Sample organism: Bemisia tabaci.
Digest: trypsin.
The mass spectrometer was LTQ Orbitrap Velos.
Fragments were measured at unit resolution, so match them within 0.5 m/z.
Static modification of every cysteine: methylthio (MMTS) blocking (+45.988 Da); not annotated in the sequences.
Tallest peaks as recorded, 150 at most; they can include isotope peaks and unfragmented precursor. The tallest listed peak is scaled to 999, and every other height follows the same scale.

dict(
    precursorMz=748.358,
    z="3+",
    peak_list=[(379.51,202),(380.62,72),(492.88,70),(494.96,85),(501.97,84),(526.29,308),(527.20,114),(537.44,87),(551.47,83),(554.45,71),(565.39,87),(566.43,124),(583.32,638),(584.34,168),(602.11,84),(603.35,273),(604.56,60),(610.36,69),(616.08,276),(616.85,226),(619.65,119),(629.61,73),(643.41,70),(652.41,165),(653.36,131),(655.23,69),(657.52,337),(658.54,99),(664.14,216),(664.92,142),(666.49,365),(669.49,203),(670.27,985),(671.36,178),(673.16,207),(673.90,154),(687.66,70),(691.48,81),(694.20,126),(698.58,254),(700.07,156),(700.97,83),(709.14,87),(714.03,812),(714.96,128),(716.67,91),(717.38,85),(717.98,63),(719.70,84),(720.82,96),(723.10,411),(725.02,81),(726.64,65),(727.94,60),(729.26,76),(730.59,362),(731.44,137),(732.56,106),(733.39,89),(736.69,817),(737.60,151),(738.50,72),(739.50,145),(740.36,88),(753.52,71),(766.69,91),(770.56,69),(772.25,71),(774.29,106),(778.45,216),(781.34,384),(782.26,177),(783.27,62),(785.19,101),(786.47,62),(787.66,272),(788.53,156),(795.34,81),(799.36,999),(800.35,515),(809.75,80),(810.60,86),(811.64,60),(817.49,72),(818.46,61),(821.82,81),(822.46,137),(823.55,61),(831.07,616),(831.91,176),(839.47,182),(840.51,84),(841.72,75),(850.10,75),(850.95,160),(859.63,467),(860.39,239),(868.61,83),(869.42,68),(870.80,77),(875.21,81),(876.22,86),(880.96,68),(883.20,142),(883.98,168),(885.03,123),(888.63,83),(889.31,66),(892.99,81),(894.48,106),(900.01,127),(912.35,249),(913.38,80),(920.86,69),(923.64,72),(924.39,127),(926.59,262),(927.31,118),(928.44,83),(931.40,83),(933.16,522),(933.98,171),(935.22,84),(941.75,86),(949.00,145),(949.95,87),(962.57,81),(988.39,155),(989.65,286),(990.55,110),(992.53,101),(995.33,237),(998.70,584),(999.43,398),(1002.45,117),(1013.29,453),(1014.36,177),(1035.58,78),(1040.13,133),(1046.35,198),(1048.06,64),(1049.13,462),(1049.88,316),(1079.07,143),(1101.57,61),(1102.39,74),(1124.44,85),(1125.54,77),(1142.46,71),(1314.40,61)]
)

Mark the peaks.
y4 (526.29); y5 +G (583.32); y6 +S (670.27); y7 +E (799.36); y8 +I (912.35); y10 +ET (1142.46); y18(2+) (1013.29); b8 (839.47); b9 +C (988.39); b9(2+) (494.96); b10 +I (1101.57); b10(2+) (551.47); b11(2+) +E (616.08); b12(2+) +T (666.49); b13(2+) +I (723.10); b15(2+) +ES (831.07); b16(2+) +G (859.63); b17(2+) +F (933.16); b18(2+) +M (998.70); b19(2+) +T (1049.13); y8-H2O (894.48); b12-H2O(2+) (657.52); b13-H2O(2+) (714.03); y4+i (527.20); y5+i (584.34); y6+i (671.36); y7+i (800.35); b8+i (840.51); y8+i (913.38)

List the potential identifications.
FAHALEAVCIETIESGFMTK
Confidence: 0.99
Alternative assignments: none

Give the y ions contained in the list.
y4, y5, y6, y7, y8, y10 and y18.

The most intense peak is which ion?
Peak at m/z 799.36, assigned y7: the last 7 residues (ESGFMTK), charge 1+.